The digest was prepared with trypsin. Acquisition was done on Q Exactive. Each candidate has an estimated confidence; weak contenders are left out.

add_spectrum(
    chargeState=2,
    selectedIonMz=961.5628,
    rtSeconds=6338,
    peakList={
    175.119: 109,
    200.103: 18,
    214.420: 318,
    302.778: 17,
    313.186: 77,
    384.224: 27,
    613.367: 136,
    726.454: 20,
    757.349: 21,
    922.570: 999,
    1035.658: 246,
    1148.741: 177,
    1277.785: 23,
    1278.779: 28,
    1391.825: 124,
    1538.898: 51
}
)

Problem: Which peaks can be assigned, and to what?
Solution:
* 175.119 = y1 +R
* 613.367 = y5
* 726.454 = y6 +L
* 922.570 = y8 +PV
* 1035.658 = y9 +L
* 1148.741 = y10 +L
* 1277.785 = y11 +E
* 1391.825 = y12 +N
* 1538.898 = y13 +F
* 313.186 = b3 +LAQ
* 384.224 = b4 +A
* 757.349 = b7-NH3
* 200.103 = internal AQ
* 1278.779 = y11 13C

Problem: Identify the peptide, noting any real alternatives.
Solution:
1) LAQAFNELLPVLPLVER 0.99